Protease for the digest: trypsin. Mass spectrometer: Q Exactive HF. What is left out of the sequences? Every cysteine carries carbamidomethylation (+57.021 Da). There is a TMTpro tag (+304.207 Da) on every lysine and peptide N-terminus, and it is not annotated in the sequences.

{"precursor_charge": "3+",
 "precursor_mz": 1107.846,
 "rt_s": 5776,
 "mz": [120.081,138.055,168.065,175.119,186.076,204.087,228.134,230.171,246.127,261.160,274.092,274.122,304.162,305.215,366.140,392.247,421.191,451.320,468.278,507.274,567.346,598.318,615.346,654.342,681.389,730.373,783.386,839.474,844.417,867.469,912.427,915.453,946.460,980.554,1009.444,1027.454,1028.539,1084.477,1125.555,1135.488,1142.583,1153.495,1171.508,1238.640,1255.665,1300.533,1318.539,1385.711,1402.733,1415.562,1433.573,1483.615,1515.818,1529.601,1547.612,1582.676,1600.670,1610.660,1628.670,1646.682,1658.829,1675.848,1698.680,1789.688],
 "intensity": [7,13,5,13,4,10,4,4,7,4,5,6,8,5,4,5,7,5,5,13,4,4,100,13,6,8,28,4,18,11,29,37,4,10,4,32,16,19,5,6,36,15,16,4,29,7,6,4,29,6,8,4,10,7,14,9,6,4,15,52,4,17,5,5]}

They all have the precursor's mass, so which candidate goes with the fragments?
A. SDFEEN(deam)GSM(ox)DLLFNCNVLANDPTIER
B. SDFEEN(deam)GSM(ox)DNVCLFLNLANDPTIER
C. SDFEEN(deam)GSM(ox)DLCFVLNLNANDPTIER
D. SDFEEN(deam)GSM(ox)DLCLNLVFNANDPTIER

B, i.e. SDFEEN(deam)GSM(ox)DNVCLFLNLANDPTIER.

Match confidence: near certain, 99%
Fragment ions: 120.081 [immonium F]; 175.119 [y1]; 228.134 [int LN]; 246.127 [int CL-CO]; 261.160 [int LF]; 274.122 [int CL]; 304.162 [y2]; 305.215 [tag ion]; 392.247 [b1]; 421.191 [int CLF]; 507.274 [b2]; 598.318 [y5-NH3]; 615.346 [y5]; 654.342 [b3]; 730.373 [y6]; 783.386 [b4]; 844.417 [y7]; 912.427 [b5]; 915.453 [y8]; 1009.444 [b6-H2O]; 1027.454 [b6]; 1028.539 [y9]; 1084.477 [b7]; 1125.555 [y10-NH3]; 1142.583 [y10]; 1153.495 [b8-H2O]; 1171.508 [b8]; 1238.640 [y11-NH3]; 1255.665 [y11]; 1300.533 [b9-H2O]; 1318.539 [b9]; 1385.711 [y12-NH3]; 1402.733 [y12]; 1415.562 [b10-H2O]; 1433.573 [b10]; 1483.615 [b11-CH4SO]; 1515.818 [y13]; 1529.601 [b11-H2O]; 1547.612 [b11]; 1582.676 [b12-CH4SO]; 1628.670 [b12-H2O]; 1646.682 [b12]; 1658.829 [y14-NH3]; 1675.848 [y14]; 1789.688 [b13-NH3]